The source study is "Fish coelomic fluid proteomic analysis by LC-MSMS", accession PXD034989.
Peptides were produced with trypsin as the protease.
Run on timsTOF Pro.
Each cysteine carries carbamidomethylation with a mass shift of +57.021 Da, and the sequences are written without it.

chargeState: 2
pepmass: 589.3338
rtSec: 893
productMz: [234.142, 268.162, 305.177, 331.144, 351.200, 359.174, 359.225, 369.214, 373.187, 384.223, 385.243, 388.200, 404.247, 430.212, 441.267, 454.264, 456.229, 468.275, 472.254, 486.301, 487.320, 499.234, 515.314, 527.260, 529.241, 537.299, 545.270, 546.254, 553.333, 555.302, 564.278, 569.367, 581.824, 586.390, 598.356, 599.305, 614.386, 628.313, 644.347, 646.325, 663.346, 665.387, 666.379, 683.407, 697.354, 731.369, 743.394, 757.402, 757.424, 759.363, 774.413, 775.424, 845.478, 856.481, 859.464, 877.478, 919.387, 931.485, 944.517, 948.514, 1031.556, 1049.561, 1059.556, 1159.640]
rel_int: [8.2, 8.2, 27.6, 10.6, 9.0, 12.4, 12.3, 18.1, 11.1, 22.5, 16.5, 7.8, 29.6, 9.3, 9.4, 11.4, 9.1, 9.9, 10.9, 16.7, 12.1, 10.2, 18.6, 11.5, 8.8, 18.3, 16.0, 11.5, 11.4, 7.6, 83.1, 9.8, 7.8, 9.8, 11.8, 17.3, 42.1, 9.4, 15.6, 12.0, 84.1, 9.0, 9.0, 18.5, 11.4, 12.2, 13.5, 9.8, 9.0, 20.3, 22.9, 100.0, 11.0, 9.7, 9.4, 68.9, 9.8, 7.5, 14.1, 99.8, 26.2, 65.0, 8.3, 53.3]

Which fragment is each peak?
- 948.51: y9
- 663.35: y6
- 564.28: y5
- 877.48: y8
- 1049.56: y10
- 614.39: b6
- 404.25: y4
- 305.18: y3
- 1031.56: b10
- 774.41: b7
- 384.22: b4-H2O
- 515.31: b5
- 385.24: int ATLV
- 944.52: b9
- 359.17: int VCV
- 487.32: a5
- 646.33: y6-NH3
- 373.19: int LVC
- 472.25: int LVCV
- 331.14: int CVA
- 586.39: a6
- 859.46: y8-H2O
- 430.21: int VCVA
- 234.14: y2
- 931.49: y9-NH3

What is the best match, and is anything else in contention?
{"KTATLVCVASK": "confident"}